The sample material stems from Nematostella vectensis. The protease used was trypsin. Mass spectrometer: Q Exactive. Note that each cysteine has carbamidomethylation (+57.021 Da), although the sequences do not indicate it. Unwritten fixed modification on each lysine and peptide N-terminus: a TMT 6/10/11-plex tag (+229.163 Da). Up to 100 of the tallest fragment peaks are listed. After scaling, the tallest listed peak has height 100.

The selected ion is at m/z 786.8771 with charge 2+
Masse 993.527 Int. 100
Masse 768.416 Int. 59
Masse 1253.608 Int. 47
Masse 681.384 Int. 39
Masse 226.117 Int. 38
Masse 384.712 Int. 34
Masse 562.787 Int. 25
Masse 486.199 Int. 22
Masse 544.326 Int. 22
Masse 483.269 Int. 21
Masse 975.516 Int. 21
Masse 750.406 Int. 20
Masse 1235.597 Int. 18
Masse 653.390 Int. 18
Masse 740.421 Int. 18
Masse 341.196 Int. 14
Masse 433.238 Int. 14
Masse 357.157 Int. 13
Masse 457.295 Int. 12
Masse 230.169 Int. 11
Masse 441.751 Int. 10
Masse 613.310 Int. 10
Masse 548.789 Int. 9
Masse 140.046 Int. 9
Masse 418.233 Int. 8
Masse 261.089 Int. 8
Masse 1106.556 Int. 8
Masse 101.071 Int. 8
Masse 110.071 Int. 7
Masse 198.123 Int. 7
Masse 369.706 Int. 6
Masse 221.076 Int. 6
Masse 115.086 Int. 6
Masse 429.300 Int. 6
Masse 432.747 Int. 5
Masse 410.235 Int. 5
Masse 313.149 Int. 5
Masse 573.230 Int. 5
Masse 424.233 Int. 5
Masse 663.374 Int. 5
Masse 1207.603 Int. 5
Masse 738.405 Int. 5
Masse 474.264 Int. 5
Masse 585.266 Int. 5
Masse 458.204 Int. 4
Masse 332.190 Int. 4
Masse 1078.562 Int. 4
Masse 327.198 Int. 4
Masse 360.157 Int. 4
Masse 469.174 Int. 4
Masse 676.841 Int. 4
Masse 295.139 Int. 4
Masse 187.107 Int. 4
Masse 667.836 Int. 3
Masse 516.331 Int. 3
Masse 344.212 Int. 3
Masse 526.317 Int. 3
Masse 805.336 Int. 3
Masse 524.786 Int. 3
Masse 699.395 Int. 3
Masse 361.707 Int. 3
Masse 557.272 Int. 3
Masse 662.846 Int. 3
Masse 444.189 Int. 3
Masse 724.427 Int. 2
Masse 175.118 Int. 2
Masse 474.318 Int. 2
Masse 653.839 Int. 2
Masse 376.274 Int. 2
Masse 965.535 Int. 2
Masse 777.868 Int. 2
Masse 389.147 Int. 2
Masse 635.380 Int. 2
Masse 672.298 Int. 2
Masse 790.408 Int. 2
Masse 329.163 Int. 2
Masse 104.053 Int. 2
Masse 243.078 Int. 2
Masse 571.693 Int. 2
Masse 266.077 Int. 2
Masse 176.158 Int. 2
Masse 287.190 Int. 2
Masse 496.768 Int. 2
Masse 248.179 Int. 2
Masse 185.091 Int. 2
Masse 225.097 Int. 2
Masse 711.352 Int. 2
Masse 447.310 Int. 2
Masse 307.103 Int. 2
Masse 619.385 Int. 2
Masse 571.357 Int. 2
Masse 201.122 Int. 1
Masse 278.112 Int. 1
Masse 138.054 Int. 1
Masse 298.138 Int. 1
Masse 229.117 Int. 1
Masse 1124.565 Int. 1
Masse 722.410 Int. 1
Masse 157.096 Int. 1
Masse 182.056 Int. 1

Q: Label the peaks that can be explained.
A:
221.076,y2
805.336,y7
287.190,b1
344.212,b2
457.295,b3
544.326,b4
681.384,b5
768.416,b6
384.712,b6^2
433.238,b7^2
993.527,b8
1124.565,b9
562.787,b9^2
1253.608,b10
676.841,b11^2
526.317,b4-18
663.374,b5-18
750.406,b6-18
424.233,b7-18^2
975.516,b8-18
1106.556,b9-18
1235.597,b10-18
667.836,b11-18^2
711.352,b12-18^2
429.300,a3
516.331,a4
653.390,a5
740.421,a6
965.535,a8
777.868,precursor-18^2
157.096,int. SP-28
185.091,int. SP
187.107,int. VS
198.123,int. PQ-28
201.122,int. LS
225.097,int. SH
226.117,int. PQ
229.117,int. EV
243.078,int. ME-18
261.089,int. ME
295.139,int. SPQ-18
313.149,int. SPQ
357.157,int. PQM
360.157,int. MEV
389.147,int. QME
444.189,int. SPQM
486.199,int. PQME
585.266,int. PQMEV
672.298,int. PQMEVS
101.071,imm. Q
104.053,imm. M
110.071,imm. H
230.169,intact tag

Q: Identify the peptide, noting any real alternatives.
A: GGLSHSPQMEVSD
Posterior probability: 0.99

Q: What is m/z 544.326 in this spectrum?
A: Identity of m/z 544.326: b4 - the first 4 residues (GGLS), charge 1+.